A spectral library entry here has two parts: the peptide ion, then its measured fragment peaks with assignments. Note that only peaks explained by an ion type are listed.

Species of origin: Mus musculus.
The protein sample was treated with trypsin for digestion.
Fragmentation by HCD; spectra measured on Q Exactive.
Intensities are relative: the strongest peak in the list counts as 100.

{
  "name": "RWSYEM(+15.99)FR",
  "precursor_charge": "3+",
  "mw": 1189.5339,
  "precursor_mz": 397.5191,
  "peakList": {"84.044": [16, "E-H2O immonium"], "102.055": [25, "E immonium"], "112.087": [10, "R-NH3 immonium"], "120.080": [16, "F immonium"], "136.075": [100, "Y immonium"], "157.108": [4, "y1-H2O"], "175.118": [24, "y1"], "315.190": [3, "a2"], "322.186": [18, "y2"], "343.185": [13, "b2"], "402.222": [13, "a3"], "405.223": [25, "y3-CH4SO"], "412.208": [15, "b3-H2O"], "430.217": [43, "b3"], "469.221": [18, "y3"], "534.263": [22, "y4-CH4SO"], "565.288": [21, "a4"], "580.250": [8, "y4-H2O"], "593.280": [20, "b4"], "598.263": [10, "y4"]}
}
Match confidence: 0.99

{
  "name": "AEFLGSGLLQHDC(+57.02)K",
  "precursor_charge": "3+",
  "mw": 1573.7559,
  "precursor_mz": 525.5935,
  "peakList": {"110.071": [42, "H immonium"], "120.081": [100, "F immonium"], "129.102": [34, "y1-H2O"], "130.086": [21, "y1-NH3"], "147.112": [31, "y1"], "173.091": [34, "a2"], "201.086": [38, "b2"], "307.142": [21, "y2"], "559.227": [16, "y4"], "670.264": [9, "y5-NH3"], "687.290": [10, "y5"], "800.365": [15, "y6"], "1114.528": [14, "y10"]}
}
Match confidence: 0.99